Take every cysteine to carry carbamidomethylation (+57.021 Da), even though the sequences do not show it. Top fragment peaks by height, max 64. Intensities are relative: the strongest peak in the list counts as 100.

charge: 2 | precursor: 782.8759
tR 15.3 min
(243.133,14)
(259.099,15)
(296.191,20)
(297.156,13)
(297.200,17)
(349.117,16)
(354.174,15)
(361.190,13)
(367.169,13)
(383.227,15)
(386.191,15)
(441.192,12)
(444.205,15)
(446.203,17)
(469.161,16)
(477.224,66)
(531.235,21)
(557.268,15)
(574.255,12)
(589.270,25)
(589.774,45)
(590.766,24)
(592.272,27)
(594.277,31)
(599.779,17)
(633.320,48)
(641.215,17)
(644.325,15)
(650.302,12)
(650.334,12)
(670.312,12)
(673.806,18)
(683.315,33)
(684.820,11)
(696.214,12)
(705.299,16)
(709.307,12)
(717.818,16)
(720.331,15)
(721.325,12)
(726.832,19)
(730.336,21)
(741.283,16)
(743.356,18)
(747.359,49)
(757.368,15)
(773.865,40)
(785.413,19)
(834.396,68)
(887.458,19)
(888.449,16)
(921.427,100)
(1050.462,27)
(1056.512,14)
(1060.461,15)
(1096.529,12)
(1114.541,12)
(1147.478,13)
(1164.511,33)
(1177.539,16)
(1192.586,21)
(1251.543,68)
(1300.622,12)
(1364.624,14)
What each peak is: {"477.224": "y5", "633.320": "y7 +GV", "747.359": "y8 +N", "834.396": "y9 +S", "921.427": "y10 +S", "1050.462": "y11 +E", "1164.511": "y12 +N", "1251.543": "y13 +S", "1364.624": "y14 +L", "644.325": "b6", "730.336": "y8-NH3", "1147.478": "y12-NH3", "673.806": "y14-H2O²⁺", "717.818": "y15-NH3²⁺", "383.227": "b4-H2O", "773.865": "prec-H2O²⁺", "444.205": "int. LSNE"}
Putative IDs:
1. ISLSNESSNGVSAN[Deamidated]GK	90%
Formula: C62H105N19O28; Calculated mass: 1563.7376 Da; Precursor error: -0.3 ppm; Matched intensity: 44%; Cleavages seen: 9 of 15; Protein's organism: Mus musculus; Neutral mass: 1563.737 Da

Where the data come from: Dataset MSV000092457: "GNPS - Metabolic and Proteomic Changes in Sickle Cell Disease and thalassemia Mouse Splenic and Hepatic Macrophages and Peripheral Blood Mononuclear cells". The biological source of the sample is Mus musculus. Sample details: material: spleen macrophages; health: beta-thalassemia; genotype: Hbbth3/+ (heterozygous beta1/beta2 globin deletion). The protease here was trypsin. Tandem mass spectra were obtained on timsTOF Pro 2.